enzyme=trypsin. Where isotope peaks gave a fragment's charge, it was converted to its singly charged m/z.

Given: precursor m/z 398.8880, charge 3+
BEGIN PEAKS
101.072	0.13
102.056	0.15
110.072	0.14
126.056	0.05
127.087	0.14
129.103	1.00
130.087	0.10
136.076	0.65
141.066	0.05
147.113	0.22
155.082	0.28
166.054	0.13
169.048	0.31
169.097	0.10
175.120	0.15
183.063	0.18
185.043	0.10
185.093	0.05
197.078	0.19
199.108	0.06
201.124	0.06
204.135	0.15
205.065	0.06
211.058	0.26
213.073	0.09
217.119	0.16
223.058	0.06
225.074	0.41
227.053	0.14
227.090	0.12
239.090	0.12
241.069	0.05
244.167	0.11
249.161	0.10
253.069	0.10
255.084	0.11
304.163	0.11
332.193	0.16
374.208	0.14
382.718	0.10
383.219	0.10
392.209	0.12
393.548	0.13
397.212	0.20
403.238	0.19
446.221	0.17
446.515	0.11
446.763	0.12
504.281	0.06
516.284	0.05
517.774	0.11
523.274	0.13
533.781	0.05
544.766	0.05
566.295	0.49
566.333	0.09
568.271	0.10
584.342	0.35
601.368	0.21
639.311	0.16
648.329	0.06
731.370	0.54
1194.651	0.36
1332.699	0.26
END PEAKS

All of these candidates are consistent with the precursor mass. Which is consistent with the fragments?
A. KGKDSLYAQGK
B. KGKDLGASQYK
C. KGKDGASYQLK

The answer is A.

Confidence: 0.99
Interpreted peaks:
- 101.07: immonium Q
- 129.10: y_1-18
- 130.09: y_1-17
- 136.08: immonium Y
- 147.11: y_1
- 169.10: b_2-17
- 204.14: y_2
- 332.19: y_3
- 403.24: y_4
- 516.28: b_5
- 533.78: y_10^2
- 566.30: y_5
- 1194.65: parent